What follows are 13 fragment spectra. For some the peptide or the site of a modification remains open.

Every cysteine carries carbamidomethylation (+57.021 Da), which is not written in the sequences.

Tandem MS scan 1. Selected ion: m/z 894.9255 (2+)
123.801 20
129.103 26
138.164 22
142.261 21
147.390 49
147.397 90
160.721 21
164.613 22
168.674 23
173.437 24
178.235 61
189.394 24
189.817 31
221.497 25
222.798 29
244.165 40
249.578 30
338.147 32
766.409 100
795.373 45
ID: EAHGCLAELM[+15.9949]MTGKPK (30%) / EAHGCLAELMM[+15.9949]TGKPK (25%) / other (45%)
The fragments leave the site open.
Assignments under the best match: 244.165 y2, 338.147 b3, 129.103 y1-H2O

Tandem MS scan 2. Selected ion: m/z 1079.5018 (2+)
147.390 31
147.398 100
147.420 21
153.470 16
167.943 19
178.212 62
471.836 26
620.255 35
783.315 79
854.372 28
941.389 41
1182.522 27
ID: LSGTASALQM[+15.9949]LQSAYDENDK (60%) / other (40%)
Assignments: 620.255 y5, 783.315 y6, 941.389 y8, 1182.522 y10

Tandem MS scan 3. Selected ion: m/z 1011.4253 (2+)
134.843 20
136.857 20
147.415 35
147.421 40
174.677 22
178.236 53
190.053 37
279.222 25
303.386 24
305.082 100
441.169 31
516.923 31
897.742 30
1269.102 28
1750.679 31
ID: [+42.0106]-M[+15.9949]DLEDNAM[+15.9949]GLTHEQTDK (60%) / other (40%)
Assignments: 190.053 b1, 305.082 b2

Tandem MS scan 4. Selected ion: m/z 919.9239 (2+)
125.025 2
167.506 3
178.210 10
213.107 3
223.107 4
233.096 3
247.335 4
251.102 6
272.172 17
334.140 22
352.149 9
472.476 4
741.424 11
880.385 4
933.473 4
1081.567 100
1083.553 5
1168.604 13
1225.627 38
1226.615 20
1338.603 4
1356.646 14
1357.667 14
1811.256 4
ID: SYTMMGSPGADEGGIIPR (90%)
Assignments: 272.172 y2, 741.424 y7, 1081.567 y11, 1168.604 y12, 1225.627 y13, 1356.646 y14, 251.102 b2, 352.149 b3, 233.096 b2-H2O, 334.140 b3-H2O, 223.107 a2

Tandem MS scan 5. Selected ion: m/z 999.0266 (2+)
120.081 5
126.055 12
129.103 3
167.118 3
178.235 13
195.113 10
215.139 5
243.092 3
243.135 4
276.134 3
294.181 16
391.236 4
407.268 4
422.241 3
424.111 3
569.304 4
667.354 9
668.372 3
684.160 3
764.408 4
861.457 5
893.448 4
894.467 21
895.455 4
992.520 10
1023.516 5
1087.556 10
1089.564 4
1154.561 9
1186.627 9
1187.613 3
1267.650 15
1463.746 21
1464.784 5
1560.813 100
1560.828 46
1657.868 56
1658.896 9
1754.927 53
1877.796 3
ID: ELPPPPVIMEPEVFQFK (99%)
Assignments: 294.181 y2, 422.241 y3, 569.304 y4, 668.372 y5, 894.467 y7, 1023.516 y8, 1154.561 y9, 1267.650 y10, 1463.746 y12, 1560.813 y13, 1657.868 y14, 1754.927 y15, 243.135 b2, 129.103 y1-H2O, 215.139 a2, 167.118 internal PP-CO, 195.113 internal PP, 276.134 internal FQ, 391.236 internal PPPV, 407.268 internal PPVI, 667.354 internal PPVIME, 120.081 imm. F

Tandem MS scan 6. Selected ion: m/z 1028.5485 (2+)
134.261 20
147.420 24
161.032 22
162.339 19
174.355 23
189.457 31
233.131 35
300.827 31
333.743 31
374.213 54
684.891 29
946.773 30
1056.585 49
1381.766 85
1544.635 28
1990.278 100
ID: M[+15.9949]LIATEPLDPAVVSEEVVK (60%) / other (40%)
Assignments: 1056.585 y10, 1381.766 y13, 374.213 b3, 233.131 a2

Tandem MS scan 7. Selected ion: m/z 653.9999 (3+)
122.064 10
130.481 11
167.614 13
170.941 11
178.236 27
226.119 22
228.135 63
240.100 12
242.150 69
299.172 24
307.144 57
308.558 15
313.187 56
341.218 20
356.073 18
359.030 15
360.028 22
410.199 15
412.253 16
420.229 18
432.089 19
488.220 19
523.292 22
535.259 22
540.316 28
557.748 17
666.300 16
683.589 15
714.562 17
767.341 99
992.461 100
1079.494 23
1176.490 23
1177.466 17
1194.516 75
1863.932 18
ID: AGIAINLIDSPQTMDICK (99%)
Assignments: 307.144 y2, 420.229 y3, 535.259 y4, 666.300 y5, 767.341 y6, 992.461 y8, 1079.494 y9, 1194.516 y10, 242.150 b3, 313.187 b4, 540.316 b6, 488.220 y8-NH3++, 1176.490 y10-H2O, 1177.466 y10-NH3, 523.292 b6-NH3, 226.119 internal PQ, 228.135 internal IN, 299.172 internal AIN, 341.218 internal INL

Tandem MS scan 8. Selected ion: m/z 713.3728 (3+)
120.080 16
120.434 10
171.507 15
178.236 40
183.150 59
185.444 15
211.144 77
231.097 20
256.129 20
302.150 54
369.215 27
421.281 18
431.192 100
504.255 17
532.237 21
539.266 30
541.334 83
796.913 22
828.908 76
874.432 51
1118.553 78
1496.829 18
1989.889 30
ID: SAPIIPPMVNPFDAM[+15.9949]PPSLK (90%)
Assignments: 541.334 y5, 874.432 y8, 1118.553 y10, 828.908 y15++, 256.129 b3, 369.215 b4, 796.913 y15-CH4SO++, 421.281 internal PIIP, 431.192 internal PFDA, 539.266 internal PPMVN, 120.080 imm. F

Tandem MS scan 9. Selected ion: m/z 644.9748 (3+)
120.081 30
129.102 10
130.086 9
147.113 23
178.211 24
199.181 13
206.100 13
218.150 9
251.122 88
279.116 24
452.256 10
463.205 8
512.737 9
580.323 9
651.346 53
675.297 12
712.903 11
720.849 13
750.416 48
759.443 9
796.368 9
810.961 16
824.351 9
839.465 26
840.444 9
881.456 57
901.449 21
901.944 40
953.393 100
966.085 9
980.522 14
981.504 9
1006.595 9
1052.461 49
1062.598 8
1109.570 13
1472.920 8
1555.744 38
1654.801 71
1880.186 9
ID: MFVDHGHEVMVAQSFAK (99%)
Assignments: 147.113 y1, 218.150 y2, 452.256 y4, 651.346 y6, 750.416 y7, 881.456 y8, 980.522 y9, 1109.570 y10, 720.849 y13++, 1555.744 y14, 1654.801 y15, 279.116 b2, 824.351 b7, 953.393 b8, 1052.461 b9, 129.102 y1-H2O, 130.086 y1-NH3, 251.122 a2, 120.081 imm. F

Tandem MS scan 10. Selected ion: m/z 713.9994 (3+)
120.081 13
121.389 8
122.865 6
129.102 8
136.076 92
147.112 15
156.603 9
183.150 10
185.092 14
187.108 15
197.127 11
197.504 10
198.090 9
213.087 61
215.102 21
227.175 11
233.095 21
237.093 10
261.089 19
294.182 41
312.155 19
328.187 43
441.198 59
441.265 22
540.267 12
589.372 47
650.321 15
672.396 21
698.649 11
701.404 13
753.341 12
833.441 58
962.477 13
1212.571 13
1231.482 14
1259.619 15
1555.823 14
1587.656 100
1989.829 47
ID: EMYPDVEVNTEDEPVVFK (90%)
Assignments: 147.112 y1, 294.182 y2, 197.127 y3++, 589.372 y5, 833.441 y7, 962.477 y8, 261.089 b2, 129.102 y1-H2O, 1259.619 y11-NH3, 233.095 a2, 312.155 internal PDV, 328.187 internal VEV, 441.198 internal PDVE, 540.267 internal PDVEV, 120.081 imm. F, 136.076 imm. Y

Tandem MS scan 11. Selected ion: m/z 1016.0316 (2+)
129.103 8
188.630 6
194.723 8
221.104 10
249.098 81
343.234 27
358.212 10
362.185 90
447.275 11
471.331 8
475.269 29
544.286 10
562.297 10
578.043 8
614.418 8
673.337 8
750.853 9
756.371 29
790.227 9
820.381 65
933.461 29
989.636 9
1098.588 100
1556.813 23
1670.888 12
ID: [-17.0265]-QHLLSEELPSDWAAKPVK (90%)
Assignments: 343.234 y3, 471.331 y4, 1098.588 y10, 1556.813 y14, 249.098 b2, 362.185 b3, 475.269 b4, 562.297 b5, 820.381 b7, 933.461 b8, 129.103 y1-H2O, 544.286 b5-H2O, 673.337 b6-H2O, 221.104 a2, 447.275 a4

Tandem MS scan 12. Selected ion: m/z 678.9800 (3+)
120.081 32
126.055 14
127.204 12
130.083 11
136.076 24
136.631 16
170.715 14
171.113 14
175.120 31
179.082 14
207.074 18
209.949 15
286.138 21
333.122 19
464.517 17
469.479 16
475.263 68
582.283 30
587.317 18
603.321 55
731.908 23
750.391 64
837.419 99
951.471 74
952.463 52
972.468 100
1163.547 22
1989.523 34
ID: LSDEYMMTLNSFQATQR (90%)
Assignments: 175.120 y1, 475.263 y4, 603.321 y5, 750.391 y6, 837.419 y7, 951.471 y8, 120.081 imm. F, 136.076 imm. Y

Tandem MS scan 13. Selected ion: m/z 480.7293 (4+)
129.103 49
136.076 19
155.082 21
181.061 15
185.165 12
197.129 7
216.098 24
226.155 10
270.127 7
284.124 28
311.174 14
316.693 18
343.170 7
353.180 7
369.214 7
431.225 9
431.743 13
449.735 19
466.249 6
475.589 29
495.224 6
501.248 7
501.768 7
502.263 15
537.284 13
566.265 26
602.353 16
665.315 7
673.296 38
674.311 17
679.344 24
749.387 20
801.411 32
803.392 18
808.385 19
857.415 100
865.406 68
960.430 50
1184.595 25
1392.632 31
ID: SQSPKPQM[+15.9949]YPEEHFAK (60%) / other (40%)
Assignments: 857.415 y7, 1392.632 y11, 216.098 b2, 129.103 y1-H2O, 501.248 internal KPQM[+15.9949], 136.076 imm. Y

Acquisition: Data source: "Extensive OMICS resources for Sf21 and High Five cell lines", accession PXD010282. Organisms in this study: Spodoptera frugiperda and Trichoplusia ni. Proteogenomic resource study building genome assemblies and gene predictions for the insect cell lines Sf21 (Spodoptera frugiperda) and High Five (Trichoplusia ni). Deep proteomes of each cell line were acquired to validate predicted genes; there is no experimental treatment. Digested with trypsin. Where isotope peaks gave a fragment's charge, it was converted to its singly charged m/z.